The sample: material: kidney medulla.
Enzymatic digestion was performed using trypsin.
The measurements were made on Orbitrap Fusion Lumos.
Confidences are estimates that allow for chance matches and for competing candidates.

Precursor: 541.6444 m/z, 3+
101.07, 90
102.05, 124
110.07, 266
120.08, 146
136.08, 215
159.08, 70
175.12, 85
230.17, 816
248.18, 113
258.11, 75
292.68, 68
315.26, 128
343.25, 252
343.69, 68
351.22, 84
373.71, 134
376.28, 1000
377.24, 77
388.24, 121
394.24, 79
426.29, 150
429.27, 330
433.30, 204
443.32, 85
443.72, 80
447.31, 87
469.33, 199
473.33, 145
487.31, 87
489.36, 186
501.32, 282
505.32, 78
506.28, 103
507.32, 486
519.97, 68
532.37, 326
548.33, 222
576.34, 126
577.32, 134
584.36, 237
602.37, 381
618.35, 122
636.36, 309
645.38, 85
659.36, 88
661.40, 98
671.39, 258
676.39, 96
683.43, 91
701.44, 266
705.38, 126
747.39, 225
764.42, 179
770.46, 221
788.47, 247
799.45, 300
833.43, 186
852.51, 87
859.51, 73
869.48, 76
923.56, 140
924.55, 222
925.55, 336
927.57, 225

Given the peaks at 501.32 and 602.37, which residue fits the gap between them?
The two peaks differ by 101.05; this matches threonine (T), residue mass 101.05.

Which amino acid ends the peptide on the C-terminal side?
Lysine, symbol K.

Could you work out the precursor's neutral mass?
Take the m/z, subtract 1.00728, multiply what remains by 3, and you get 1621.911 Da.

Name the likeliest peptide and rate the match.
(+229.16)-GTITVSAQEMK(+229.16) (secure)

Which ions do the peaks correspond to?
101.07 imm Q, 102.05 imm E, 230.17 whole tag, 373.71 y4-H2O++, 376.28 y1, 388.24 b2, 473.33 a3, 501.32 b3, 507.32 y2, 584.36 b4-H2O, 602.37 b4, 618.35 y9++, 636.36 y3, 683.43 b5-H2O, 701.44 b5, 747.39 y4-NH3, 764.42 y4, 770.46 b6-H2O, 788.47 b6, 859.51 b7
Likely also present: (+229.16)-AQFEQLQDGK(+229.16) (3+), giving 429.27 b2, 433.30 y2, 548.33 y3, 576.34 b3, 676.39 y4, 705.38 b4, 833.43 b5